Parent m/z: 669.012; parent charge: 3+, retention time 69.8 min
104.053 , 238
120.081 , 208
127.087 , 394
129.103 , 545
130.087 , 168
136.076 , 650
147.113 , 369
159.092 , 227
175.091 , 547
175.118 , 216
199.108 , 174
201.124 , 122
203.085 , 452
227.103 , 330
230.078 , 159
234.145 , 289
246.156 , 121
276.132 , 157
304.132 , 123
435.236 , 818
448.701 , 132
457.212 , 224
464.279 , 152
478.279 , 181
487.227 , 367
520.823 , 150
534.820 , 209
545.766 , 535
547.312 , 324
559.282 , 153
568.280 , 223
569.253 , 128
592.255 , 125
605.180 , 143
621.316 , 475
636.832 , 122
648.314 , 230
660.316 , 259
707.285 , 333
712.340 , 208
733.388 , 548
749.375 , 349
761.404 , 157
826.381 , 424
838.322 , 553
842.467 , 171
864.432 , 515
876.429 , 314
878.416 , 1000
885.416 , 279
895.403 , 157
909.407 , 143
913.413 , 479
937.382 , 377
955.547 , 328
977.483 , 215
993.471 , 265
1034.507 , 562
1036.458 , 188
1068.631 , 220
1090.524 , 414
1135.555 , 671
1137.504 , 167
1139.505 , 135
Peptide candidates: {"IKKLEDDILVMDDQN(deam)SK": "80%", "IKKLEDDILVMDDQ(deam)NSK": "15%"}
Same sequence; the site is what is uncertain.
Ion assignments, assuming the first:
ion	m/z
immonium M	104.053
y1-18	129.103
y1-17	130.087
y1	147.113
y3^2	175.091
y2	234.145
b8^2	478.279
b9^2	534.820
y5	592.255
y6	707.285
y7	838.322
b7	842.467
y8	937.382
b8	955.547
b9	1068.631

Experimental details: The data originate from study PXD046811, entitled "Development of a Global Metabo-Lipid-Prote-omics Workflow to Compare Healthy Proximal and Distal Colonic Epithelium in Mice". Organism(s): Mus musculus. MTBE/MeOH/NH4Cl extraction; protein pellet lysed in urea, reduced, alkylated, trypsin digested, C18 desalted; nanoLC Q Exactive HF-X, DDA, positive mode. Recorded for this sample: genotype: wild type; health: healthy. The digesting enzyme was trypsin. Setup: Q Exactive HF-X, HCD.